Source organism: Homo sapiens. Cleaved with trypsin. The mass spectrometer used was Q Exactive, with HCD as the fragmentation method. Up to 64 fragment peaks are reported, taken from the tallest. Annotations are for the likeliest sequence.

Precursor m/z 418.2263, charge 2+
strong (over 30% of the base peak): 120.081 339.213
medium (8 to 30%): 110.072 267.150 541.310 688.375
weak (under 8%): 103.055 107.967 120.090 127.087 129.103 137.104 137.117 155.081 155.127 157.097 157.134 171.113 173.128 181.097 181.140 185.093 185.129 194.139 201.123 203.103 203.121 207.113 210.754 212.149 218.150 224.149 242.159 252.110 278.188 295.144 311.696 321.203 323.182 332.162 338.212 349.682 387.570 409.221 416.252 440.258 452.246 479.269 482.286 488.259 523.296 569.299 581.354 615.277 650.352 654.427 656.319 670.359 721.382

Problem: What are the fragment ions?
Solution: 155.127 y1, 242.159 y2, 339.213 y3, 440.258 y4, 541.310 y5, 688.375 y6, 295.144 b2, 137.117 y1-H2O, 224.149 y2-H2O, 321.203 y3-H2O, 523.296 y5-H2O, 670.359 y6-H2O, 267.150 a2, 409.221 parent-H2O^2, 157.097 int. PS-CO, 185.093 int. PS, 203.103 int. TT, 120.081 Imm-F

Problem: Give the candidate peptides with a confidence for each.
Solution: FFTTPSK[Label:13C(6)15N(2)]
Reliability: confident, 99%

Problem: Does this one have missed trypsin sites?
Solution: No site was missed.

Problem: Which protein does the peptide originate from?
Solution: Ribosomal L1 domain-containing protein 1 (RSL1D1, O76021), residues 462 to 468.

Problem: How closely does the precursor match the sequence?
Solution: Computed m/z 418.2256, giving +1.6 ppm error.

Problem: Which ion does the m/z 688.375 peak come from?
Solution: m/z 688.375 = y6; the last 6 residues (FTTPSK), charge 1+.